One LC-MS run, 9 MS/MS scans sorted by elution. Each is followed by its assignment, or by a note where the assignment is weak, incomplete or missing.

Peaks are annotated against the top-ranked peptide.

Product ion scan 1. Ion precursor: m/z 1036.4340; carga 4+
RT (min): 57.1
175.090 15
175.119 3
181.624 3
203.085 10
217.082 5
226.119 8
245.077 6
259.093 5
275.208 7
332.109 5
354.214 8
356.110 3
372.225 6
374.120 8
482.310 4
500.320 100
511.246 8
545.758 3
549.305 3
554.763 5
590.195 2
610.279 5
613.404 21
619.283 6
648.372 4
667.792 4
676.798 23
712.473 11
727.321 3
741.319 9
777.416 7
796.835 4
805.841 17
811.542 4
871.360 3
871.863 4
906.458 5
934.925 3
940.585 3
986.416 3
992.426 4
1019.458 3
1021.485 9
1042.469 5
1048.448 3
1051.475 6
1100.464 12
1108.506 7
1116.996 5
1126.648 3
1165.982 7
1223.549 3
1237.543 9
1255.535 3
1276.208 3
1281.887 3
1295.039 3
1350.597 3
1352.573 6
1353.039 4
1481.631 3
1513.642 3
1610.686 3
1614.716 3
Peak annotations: 275.21: y2 +KK, 500.32: y4 +PQ, 613.40: y5 +I, 712.47: y6 +V, 811.54: y7 +V, 940.59: y8 +E, 1126.65: y10 +GE, 992.43: y17++, 1100.46: y19++ +SE, 1165.98: y20++ +M, 1295.04: y22++ +EE, 203.09: b2 +MA, 482.31: y4-H2O, 1051.48: y19-H3PO4++, 1117.00: y20-H3PO4++, 175.09: a2, 217.08: internal SE, 226.12: internal PQ, 245.08: internal ED, 259.09: internal EE, 332.11: internal EDS, 354.21: internal PQK, 356.11: internal EED-H2O, 374.12: internal EED, 549.31: internal PPPKE, 648.37: internal PPPKEV
Assignment: MAPPPKEVEEDSEDEEMSEDEEDDSS[+79.9663]GEEVVIPQKK
Certainty: low
Close rivals: MAPPPKEVEEDSEDEEMSEDEEDDS[+79.9663]SGEEVVIPQKK, low; MAPPPKEVEEDSEDEEMS[+79.9663]EDEEDDSSGEEVVIPQKK, very low
Neutral mass: 4141.707 Da

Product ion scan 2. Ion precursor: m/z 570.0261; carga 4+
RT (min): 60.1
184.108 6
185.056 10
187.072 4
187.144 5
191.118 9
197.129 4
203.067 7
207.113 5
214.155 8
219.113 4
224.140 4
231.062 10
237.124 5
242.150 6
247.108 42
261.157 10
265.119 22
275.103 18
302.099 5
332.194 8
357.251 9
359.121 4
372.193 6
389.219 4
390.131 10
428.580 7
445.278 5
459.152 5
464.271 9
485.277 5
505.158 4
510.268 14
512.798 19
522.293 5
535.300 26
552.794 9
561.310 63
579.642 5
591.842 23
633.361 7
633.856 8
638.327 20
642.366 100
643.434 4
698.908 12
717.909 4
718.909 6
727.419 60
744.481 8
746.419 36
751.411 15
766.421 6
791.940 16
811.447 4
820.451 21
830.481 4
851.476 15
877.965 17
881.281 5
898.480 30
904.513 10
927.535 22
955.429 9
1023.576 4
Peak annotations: 261.16: y2 +NK, 332.19: y3 +A, 445.28: y4 +L, 766.42: y7 +PSH, 535.30: y9++ +FR, 591.84: y10++ +L, 642.37: y11++ +T, 428.58: y11+++, 698.91: y12++ +I, 727.42: y13++ +G, 485.28: y13+++, 791.94: y14++ +E, 820.45: y15++ +G, 877.97: y16++ +N[+0.9840], 881.28: b8, 904.51: y8-H2O, 633.36: y11-H2O++, 633.86: y11-NH3++, 718.91: y13-NH3++, 811.45: y15-H2O++, 275.10: b2-H2O, 390.13: b3-H2O, 505.16: b4-H2O, 265.12: a2, 187.07: internal GE, 203.07: internal DD-CO, 231.06: internal DD, 302.10: internal N[+0.9840]GE, 359.12: internal N[+0.9840]GEG
Assignment: EYDDN[+0.9840]GEGITLFRPSHLANK
Certainty: very high
Close rivals: nothing close
Mass error: +1.9 ppm
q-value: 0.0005
Neutral mass: 2276.075 Da
Residues whose order the peaks leave open: E1-D4, F12-R13, P14-H16, N19-K20

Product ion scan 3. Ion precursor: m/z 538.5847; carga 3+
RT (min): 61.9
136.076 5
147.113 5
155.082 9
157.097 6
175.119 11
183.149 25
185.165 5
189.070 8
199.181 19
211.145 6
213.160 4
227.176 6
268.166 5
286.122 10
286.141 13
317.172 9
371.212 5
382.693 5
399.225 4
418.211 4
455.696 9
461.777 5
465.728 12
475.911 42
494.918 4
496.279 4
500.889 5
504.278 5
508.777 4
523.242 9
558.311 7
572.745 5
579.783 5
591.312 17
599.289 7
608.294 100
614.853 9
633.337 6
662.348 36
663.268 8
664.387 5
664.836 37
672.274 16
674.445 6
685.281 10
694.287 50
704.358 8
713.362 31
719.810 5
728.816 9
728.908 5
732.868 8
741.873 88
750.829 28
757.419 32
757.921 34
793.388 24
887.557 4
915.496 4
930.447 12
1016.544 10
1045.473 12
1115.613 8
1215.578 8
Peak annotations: 175.12: y1 +R, 704.36: y6, 572.75: y10++, 694.29: y13++ +GAD, 750.83: y14++ +L, 500.89: y14+++, 227.18: b2 +IL, 685.28: y13-H2O++, 199.18: a2
Assignment: ILGADTSVDLEETGR with a calcium ion in place of two protons (+37.947 Da) (unlocalised)
Certainty: low
Close rivals: nothing close
Neutral mass: 1612.732 Da

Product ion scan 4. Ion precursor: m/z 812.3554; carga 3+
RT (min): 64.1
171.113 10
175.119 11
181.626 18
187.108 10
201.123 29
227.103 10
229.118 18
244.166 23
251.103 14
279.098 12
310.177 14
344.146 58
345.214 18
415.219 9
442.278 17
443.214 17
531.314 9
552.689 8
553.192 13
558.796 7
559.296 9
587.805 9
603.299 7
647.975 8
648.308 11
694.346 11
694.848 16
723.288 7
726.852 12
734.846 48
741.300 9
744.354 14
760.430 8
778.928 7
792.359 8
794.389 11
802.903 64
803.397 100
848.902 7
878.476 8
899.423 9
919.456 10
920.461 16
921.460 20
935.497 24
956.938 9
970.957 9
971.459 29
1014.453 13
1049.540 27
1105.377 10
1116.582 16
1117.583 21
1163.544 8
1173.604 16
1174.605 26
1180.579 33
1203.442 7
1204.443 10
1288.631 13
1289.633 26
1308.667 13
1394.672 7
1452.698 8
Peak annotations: 175.12: y1 +R, 734.85: y13++, 792.36: y14++ +D, 848.90: y15++ +L, 899.42: y16++ +T, 956.94: y17++ +D, 1014.45: y18++ +D, 279.10: b2 +DY, 251.10: a2
Assignment: DYQDDTLDPYSGEDRFSAPSR via the M+1 peak
Certainty: high
Close rivals: nothing close
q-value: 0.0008
Neutral mass: 2434.044 Da (M+1 peak)
Residues whose order the peaks leave open: D1-Y2, P9-S20

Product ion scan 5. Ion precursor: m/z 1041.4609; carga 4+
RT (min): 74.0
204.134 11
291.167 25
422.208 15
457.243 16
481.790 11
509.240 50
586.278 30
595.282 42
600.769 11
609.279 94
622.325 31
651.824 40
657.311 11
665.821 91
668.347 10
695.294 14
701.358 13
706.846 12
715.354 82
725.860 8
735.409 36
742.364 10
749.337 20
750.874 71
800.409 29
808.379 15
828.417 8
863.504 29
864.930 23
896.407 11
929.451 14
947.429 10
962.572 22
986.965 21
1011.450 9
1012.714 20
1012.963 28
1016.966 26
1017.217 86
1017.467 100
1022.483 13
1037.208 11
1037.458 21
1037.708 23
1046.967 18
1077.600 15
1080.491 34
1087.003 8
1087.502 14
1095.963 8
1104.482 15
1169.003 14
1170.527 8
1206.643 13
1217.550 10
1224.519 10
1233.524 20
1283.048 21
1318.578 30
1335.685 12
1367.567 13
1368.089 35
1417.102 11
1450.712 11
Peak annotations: 204.13: y2 +GK, 291.17: y3 +S, 422.21: y4 +M, 509.24: y5 +S, 622.33: y6 +L, 735.41: y7 +L, 863.50: y8 +K, 962.57: y9 +V, 481.79: y9++, 1077.60: y10 +D, 1206.64: y11 +E, 1335.69: y12 +E, 668.35: y12++, 1450.71: y13 +D, 725.86: y13++, 1095.96: y19++, 1367.57: y24++, 1417.10: y25++ +V, 695.29: b7, 808.38: b8 +I, 1080.49: b11 +SGQ, 1217.55: b12 +H, 609.28: b12++, 665.82: b13++ +L, 715.35: b14++ +V, 750.87: b15++ +A, 800.41: b16++ +V, 864.93: b17++ +E, 929.45: b18++ +E, 986.97: b19++ +D, 1022.48: b20++ +A, 1087.00: b21++ +E, 1011.45: y18-H3PO4++, 1046.97: y19-H3PO4++, 1104.48: y20-H3PO4++, 1169.00: y21-H3PO4++, 1233.52: y22-H3PO4++, 1283.05: y23-H3PO4++, 1318.58: y24-H3PO4++, 600.77: b12-NH3++, 657.31: b13-NH3++, 706.85: b14-NH3++, 742.36: b15-NH3++, 1016.97: parent-H3PO4++++, 1037.21: parent-NH3++++, 1017.22: parent-H3PO4++++ iso1, 1017.47: parent-H3PO4++++ iso2, 1037.46: parent-NH3++++ iso1, 1037.71: parent-NH3++++ iso2, 1087.50: b21++ iso1
Assignment: C[+57.0215]GSGPVHISGQHLVAVEEDAES[+79.9663]EDEDEEDVKLLSMSGK
Certainty: high
Close rivals: nothing close
Mass error: +2.7 ppm
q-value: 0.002
Neutral mass: 4161.814 Da
Residues whose order the peaks leave open: C1-H7, S9-Q11, S22-E25, G37-K38

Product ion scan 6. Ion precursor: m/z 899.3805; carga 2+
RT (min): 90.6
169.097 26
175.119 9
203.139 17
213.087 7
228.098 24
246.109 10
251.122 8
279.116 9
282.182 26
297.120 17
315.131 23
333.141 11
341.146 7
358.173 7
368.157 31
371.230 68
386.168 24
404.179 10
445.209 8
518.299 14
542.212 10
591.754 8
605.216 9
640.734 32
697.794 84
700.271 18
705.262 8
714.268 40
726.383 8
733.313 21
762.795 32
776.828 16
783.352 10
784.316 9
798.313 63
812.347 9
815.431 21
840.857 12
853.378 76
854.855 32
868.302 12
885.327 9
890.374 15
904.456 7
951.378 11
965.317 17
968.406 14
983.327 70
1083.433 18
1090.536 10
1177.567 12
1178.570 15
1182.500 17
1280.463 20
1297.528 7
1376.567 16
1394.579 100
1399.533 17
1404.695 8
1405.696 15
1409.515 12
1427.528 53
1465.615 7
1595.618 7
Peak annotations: 203.14: y2 +LA, 371.23: y4 +PA, 518.30: y5 +F, 815.43: y8 +PEA, 968.41: y9 +D[+37.9469], 1083.43: y10 +D, 1182.50: y11 +V, 1297.53: y12 +D, 1394.58: y13 +P, 1465.62: y14 +A, 246.11: b3 +SSA, 333.14: b4 +S, 404.18: b5 +A, 983.33: b10, 1280.46: b13 +PEA, 1427.53: b14 +F, 1595.62: b16 +PA, 1376.57: y13-H2O, 228.10: b3-H2O, 315.13: b4-H2O, 386.17: b5-H2O, 812.35: b9-H2O, 965.32: b10-H2O, 1409.52: b14-H2O, 1399.53: a14, 890.37: parent-H2O++, 169.10: internal AP, 213.09: internal PD, 282.18: internal PAL, 445.21: internal PEAF
Assignment: SSASAPDVDDPEAFPALA, carrying a calcium ion in place of two protons (+37.947 Da) at an undetermined site
Certainty: high
Close rivals: nothing close
Neutral mass: 1796.746 Da

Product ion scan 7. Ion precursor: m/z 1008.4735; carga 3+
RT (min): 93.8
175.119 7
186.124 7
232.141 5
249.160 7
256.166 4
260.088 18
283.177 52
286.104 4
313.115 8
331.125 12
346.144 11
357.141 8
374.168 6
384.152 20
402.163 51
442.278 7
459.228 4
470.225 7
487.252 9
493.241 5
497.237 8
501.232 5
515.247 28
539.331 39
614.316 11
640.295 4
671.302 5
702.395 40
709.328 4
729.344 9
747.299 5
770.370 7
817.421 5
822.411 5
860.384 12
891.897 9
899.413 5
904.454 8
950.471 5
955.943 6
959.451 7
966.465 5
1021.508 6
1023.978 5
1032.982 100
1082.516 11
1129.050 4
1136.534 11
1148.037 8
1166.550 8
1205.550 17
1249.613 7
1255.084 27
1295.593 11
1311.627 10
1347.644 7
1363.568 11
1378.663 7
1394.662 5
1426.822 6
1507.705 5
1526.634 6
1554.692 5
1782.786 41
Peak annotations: 175.12: y1 +R, 232.14: y2 +G, 442.28: y4 +PL, 539.33: y5 +P, 702.40: y6 +Y, 817.42: y7 +D, 904.45: y8 +S, 1166.55: y10 +S[+27.9949]F, 1295.59: y11 +E, 1394.66: y12 +V, 1554.69: y13 +C[+57.0215], 1782.79: y15 +PM, 891.90: y15++, 955.94: y16++ +K, 1032.98: y18++ +PG, 1082.52: y19++ +V, 1148.04: y20++ +M, 1205.55: y21++ +D, 1255.08: y22++ +V, 1311.63: y23++ +I, 260.09: b3 +SGD, 331.13: b4 +A, 402.16: b5 +A, 515.25: b6 +I, 614.32: b7 +V, 729.34: b8 +D, 860.38: b9 +M, 959.45: b10 +V, 1023.98: y18-H2O++, 313.12: b4-H2O, 384.15: b5-H2O, 497.24: b6-H2O, 374.17: a5, 487.25: a6, 186.12: internal GK, 256.17: internal AAI, 283.18: internal PGK, 346.14: internal VDM, 459.23: internal IVDM, 671.30: internal PGKPMC[+57.0215]
Assignment: SGDAAIVDMVPGKPMC[+57.0215]VES[+27.9949]FSDYPPLGR
Certainty: high
Close rivals: nothing close
Mass error: +3.7 ppm
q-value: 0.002
Neutral mass: 3022.399 Da
Residues whose order the peaks leave open: S1-D3, P11-G12, P14-M15, S19-F20, P25-L26

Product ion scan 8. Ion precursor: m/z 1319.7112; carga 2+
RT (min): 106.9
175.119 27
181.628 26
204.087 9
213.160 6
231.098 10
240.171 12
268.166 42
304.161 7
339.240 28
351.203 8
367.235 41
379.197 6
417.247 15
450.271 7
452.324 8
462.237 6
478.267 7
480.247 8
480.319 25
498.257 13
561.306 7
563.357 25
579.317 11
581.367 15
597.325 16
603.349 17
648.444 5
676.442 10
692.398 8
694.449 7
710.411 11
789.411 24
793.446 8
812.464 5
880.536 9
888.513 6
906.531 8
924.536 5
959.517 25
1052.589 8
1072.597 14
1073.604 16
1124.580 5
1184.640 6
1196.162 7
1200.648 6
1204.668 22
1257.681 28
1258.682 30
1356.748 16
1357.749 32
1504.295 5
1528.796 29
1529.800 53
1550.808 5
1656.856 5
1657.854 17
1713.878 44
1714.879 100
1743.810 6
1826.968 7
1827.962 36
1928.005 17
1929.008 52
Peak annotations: 175.12: y1 +R, 304.16: y2 +E, 417.25: y3 +L, 603.35: y5 +SV, 789.41: y7 +GE, 959.52: y9 +GL, 1072.60: y10 +L, 1200.65: y11 +Q, 1257.68: y12 +G, 1356.75: y13 +V, 1528.80: y15 +GD, 1656.86: y16 +Q, 1713.88: y17 +G, 1826.97: y18 +L, 1928.01: y19 +T, 231.10: b2 +TE, 498.26: b5 +PGL, 597.33: b6 +V, 710.41: b7 +L, 924.54: b9 +TL, 480.25: b5-H2O, 579.32: b6-H2O, 692.40: b7-H2O, 793.45: b8-H2O, 906.53: b9-H2O, 268.17: internal PGL, 367.24: internal PGLV, 480.32: internal PGLVL, 581.37: internal PGLVLT, 1073.60: y10 iso1, 1258.68: y12 iso1, 1357.75: y13 iso1, 1529.80: y15 iso1, 1657.85: y16 iso1, 1714.88: y17 iso1, 1827.96: y18 iso1, 1929.01: y19 iso1
Assignment: TEPGLVLTLGQGDVGQLGLGESVLER via the M+1 peak
Certainty: very high
Close rivals: nothing close
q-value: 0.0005
Neutral mass: 2637.408 Da (M+1 peak)
Residues whose order the peaks leave open: T1-E2, P3-L5, G12-D13, G18-L19, G20-E21, S22-V23

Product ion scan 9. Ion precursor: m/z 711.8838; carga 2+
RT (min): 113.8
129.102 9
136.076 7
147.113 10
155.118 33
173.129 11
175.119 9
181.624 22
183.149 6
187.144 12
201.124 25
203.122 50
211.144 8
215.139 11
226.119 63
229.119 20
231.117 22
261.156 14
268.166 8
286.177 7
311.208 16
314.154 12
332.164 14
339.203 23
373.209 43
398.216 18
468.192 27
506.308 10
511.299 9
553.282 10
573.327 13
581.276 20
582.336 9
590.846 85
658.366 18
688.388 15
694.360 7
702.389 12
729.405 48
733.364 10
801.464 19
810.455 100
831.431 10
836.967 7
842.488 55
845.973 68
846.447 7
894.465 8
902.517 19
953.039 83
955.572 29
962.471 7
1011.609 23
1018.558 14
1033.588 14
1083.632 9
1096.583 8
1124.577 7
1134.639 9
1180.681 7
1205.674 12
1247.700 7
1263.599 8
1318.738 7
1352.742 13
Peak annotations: 147.11: y1 +K, 261.16: y2 +N, 398.22: y3 +H, 511.30: y4 +L, 658.37: y5 +F, 729.41: y6 +A, 842.49: y7 +I, 955.57: y8 +I, 1083.63: y9 +Q, 1180.68: y10 +P, 590.85: y10++, 468.19: b4, 581.28: b5 +I, 694.36: b6 +I, 129.10: y1-H2O, 582.34: y10-NH3++, 553.28: a5, 339.20: internal PQI
Assignment: C[+39.9949]VPQIIAFLHNK
Certainty: moderate
Close rivals: nothing close
Neutral mass: 1421.753 Da

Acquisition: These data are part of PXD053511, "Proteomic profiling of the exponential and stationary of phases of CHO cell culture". The sample is from Cricetulus griseus. Recorded for this sample: strain: CHO-K1GS (non-antibody producing); material: cell pellet; medium: CD FortiCHO with 4 mM L-glutamine; treatment: cycloheximide before harvest; dose: 100 µg/ml for 5 min; time: 96 h (exponential phase). Peptides were generated by digestion with trypsin. Acquisition: HCD on Orbitrap Eclipse.